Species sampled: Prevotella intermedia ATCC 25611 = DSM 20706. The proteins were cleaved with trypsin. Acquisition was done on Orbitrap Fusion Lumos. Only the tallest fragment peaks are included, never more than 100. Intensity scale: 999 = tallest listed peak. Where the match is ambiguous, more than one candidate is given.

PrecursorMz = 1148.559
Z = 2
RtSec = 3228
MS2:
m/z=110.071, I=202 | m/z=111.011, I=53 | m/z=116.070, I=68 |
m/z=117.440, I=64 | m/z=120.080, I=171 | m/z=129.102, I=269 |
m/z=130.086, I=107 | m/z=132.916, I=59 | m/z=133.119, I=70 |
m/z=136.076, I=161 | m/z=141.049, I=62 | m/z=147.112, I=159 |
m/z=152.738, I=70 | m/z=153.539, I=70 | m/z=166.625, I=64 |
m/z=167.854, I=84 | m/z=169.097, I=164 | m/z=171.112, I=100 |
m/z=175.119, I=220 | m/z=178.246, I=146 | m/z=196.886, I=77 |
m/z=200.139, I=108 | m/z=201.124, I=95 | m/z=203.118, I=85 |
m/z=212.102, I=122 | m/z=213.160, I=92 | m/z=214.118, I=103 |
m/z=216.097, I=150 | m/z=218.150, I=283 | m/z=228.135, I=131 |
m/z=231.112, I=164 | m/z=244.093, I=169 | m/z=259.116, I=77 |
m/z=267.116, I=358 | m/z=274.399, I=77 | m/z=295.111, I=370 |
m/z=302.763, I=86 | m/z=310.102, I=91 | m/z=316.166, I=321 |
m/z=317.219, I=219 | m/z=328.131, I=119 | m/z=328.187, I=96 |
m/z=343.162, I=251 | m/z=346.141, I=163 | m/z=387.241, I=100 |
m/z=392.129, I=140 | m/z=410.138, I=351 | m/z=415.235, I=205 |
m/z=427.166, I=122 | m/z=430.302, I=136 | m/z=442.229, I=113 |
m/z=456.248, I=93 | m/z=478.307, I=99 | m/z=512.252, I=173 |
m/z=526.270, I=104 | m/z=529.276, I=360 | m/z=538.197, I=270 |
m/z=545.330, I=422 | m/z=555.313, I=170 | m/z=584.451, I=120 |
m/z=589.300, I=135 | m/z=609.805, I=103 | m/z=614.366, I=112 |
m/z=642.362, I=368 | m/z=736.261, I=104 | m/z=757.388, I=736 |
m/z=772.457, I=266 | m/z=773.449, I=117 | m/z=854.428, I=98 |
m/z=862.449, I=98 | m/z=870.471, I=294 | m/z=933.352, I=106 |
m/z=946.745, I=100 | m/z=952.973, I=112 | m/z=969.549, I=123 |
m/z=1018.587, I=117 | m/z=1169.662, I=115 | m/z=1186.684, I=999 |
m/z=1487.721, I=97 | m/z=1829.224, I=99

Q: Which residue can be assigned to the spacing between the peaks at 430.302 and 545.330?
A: The gap equals 115.028 and corresponds to aspartate (D), which has a residue mass of 115.027.

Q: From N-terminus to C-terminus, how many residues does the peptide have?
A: 20 residues in total.

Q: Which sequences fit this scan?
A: M(+15.99)FDQTDENLPAFVNIDIVAK
Posterior probability: 99%

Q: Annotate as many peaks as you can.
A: y11+ (1186.684) | y5+ (545.330) | b2+ (295.111) | internal PAFVNI (642.362) | internal PAFVN (529.276) | a2+ (267.116) | b3+ (410.138) | internal PAF (316.166) | y2+ (218.150) | b4+ (538.197) | y1-H2O+ (129.102) | y7+ (772.457) | internal NID (343.162) | y3+ (317.219) | internal PAFV (415.235) | immonium F (120.080) | b2-CH4SO+ (231.112) | b3-CH4SO+ (346.141) | y1+ (147.112) | b3-H2O+ (392.129) | y4+ (430.302) | y9+ (1018.587) | y11-NH3+ (1169.662) | internal VNID (442.229) | y2-H2O+ (200.139) | y1-NH3+ (130.086) | b6-H2O+ (736.261) | internal DIV (328.187) | y2-NH3+ (201.124) | internal NIDI (456.248)